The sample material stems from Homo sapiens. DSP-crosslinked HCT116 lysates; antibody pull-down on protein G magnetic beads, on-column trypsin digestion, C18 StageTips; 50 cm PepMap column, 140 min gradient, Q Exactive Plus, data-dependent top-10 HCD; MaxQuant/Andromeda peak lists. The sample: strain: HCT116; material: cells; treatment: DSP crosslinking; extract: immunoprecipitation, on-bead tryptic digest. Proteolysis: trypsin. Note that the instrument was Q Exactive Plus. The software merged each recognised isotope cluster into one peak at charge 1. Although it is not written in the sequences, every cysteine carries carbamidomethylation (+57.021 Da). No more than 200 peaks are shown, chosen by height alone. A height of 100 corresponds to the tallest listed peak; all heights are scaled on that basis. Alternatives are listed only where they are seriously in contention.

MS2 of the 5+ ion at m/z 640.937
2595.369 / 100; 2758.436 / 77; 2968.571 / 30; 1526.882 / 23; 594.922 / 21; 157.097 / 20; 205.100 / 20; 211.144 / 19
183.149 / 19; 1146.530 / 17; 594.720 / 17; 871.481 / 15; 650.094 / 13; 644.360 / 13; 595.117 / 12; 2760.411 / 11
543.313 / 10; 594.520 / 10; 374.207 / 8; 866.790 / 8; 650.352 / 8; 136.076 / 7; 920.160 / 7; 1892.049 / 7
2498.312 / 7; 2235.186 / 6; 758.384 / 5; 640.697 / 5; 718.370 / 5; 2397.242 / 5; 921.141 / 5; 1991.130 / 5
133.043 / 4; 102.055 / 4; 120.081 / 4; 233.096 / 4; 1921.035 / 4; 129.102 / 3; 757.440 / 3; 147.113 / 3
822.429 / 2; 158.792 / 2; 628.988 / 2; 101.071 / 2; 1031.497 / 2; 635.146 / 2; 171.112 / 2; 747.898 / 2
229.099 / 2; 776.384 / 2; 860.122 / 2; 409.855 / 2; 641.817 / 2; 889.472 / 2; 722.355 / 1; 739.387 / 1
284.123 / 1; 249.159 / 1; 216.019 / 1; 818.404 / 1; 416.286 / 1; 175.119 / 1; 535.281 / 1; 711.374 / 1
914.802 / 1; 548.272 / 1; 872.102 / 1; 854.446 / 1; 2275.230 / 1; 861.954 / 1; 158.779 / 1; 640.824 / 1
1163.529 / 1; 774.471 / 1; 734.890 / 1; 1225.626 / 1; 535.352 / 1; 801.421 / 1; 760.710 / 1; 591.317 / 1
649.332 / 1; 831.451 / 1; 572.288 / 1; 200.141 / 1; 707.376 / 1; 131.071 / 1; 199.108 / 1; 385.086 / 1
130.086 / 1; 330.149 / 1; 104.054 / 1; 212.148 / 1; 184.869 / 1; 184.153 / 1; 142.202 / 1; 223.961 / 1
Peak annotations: 102.055 is imm(E); 104.054 is imm(M); 120.081 is imm(F); 129.102 is y1-H2O; 130.086 is y1-NH3; 136.076 is imm(Y); 147.113 is y1; 171.112 is internal-PT-CO; 183.149 is internal-PI-CO; 184.153 is internal-PI-CO iso1; 199.108 is internal-PT; 205.100 is a2; 211.144 is internal-PI; 212.148 is internal-PI iso1; 229.099 is internal-MP; 233.096 is b2; 330.149 is b3; 374.207 is internal-PIY; 594.520 is y25(5+); 594.720 is y25(5+) iso1; 594.922 is y25(5+) iso2; 595.117 is y25(5+) iso3; 1526.882 is y13; 1892.049 is y16; 1991.130 is y17; 2498.312 is y21; 2595.369 is y22; 2758.436 is y23; 2968.571 is y25
Proposed peptides:
1) TMPIYPTYNEVHLDERPFLRPNIISGK - 90%
Theoretical neutral mass: 3199.6488 Da | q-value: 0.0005 | Taxon: Homo sapiens | Order taken from the database: T1-M2, T7-E10, H12-D14, E15-G26